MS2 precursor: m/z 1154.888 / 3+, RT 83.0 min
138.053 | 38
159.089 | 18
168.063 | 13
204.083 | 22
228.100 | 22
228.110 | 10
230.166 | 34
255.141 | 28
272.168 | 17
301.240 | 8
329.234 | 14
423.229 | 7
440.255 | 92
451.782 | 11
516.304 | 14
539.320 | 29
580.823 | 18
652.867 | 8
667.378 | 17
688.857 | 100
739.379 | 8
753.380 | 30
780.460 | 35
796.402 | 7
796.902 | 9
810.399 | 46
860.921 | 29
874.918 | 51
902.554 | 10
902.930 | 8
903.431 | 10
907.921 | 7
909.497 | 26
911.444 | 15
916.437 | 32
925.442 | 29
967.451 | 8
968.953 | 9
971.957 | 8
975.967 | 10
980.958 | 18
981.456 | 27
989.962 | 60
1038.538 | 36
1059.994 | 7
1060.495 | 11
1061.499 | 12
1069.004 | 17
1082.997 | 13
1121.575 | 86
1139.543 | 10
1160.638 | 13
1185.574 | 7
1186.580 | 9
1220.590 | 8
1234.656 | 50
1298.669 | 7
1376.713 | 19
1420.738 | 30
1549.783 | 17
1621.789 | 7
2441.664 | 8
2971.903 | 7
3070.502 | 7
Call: [TMT6plex]-VSK[TMT6plex]EEETDENETEWLM[Oxidation]EEIQVPAPR
Match probability: 0.99
Formula: C143[13C]8H238N34[15N]2O54S | Theoretical neutral mass: 3461.6914 Da | Bond coverage: 19 of 24 | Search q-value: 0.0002 | Organism: Mus musculus | Precursor neutral mass: 3461.642 Da | Residues whose order the peaks leave open: S2-E4, T7-D8, P22-A23, P24-R25
Peaks accounted for: 272.17 is y2; 440.26 is y4; 539.32 is y5; 667.38 is y6; 780.46 is y7; 909.50 is y8; 1038.54 is y9; 1185.57 is y10; 329.23 is b1; 902.55 is b4; 451.78 is b4²⁺; 516.30 is b5²⁺; 1160.64 is b6; 580.82 is b6²⁺; 1376.71 is b8; 688.86 is b8²⁺; 753.38 is b9²⁺; 810.40 is b10²⁺; 874.92 is b11²⁺; 925.44 is b12²⁺; 989.96 is b13²⁺; 1083.00 is b14²⁺; 1139.54 is b15²⁺; 255.14 is y2-NH3; 423.23 is y4-NH3; 1121.58 is y10-CH4SO; 1234.66 is y11-CH4SO; 1420.74 is y12-CH4SO; 1549.78 is y13-CH4SO; 916.44 is b12-H2O²⁺; 980.96 is b13-H2O²⁺; 981.46 is b13-NH3²⁺; 301.24 is a1; 159.09 is immonium W; 230.17 is intact tag; 1186.58 is y10+i

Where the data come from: The sample is from Mus musculus. Recorded for this sample: run type: fraction series; material: striatum; mixed conditions: vehicle + L-dopa and sitagliptin + L-dopa; fraction: fraction 05. The peptides result from digestion with trypsin. The instrument was Orbitrap Exploris 240, and the fragmentation method was HCD.